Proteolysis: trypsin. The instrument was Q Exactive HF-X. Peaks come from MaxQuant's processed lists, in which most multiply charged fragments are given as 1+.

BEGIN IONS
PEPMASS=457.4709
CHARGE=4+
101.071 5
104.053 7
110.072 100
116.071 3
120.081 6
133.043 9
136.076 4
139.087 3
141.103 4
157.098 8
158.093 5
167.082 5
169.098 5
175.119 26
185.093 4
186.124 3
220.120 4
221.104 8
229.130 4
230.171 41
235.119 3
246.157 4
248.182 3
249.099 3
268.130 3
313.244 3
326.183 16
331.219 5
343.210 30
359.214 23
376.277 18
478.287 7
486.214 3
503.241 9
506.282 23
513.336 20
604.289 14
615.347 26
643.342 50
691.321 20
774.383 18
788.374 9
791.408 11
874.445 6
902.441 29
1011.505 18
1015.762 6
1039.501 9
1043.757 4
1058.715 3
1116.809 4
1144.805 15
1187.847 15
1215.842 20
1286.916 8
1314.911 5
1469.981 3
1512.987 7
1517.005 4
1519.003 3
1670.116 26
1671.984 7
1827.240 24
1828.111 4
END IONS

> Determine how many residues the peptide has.
Residues: 13.

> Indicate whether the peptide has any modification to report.
Yes. Present: a TMT 6/10/11-plex tag on the N-terminus and carbamidomethylation on C10.

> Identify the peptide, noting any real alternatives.
(+229.16)-EFHMQHPSTC(+57.02)PAR
ID confidence: 0.99
Lower-ranked matches: nothing close

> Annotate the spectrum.
110.072 [imm H], 643.342 [b3], 230.171 [intact tag], 343.210 [y3], 902.441 [b5], 175.119 [y1], 615.347 [a3], 359.214 [b1], 506.282 [b2], 691.321 [y6], 774.383 [b4], 1011.505 [a6], 326.183 [y3-NH3], 604.289 [y5], 503.241 [y4], 133.043 [imm C(cam)], 788.374 [y7], 1039.501 [b6], 157.098 [int. PS-CO], 478.287 [a2], 104.053 [imm M], 120.081 [imm F], 874.445 [a5], 167.082 [int. PS-H2O], 331.219 [a1], 101.071 [imm Q], 169.098 [int. PA], 158.093 [y1-NH3], 229.130 [y2-NH3], 246.157 [y2], 185.093 [int. PS], 141.103 [int. PA-CO], 235.119 [int. HP], 486.214 [y4-NH3]

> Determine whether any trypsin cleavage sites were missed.
None.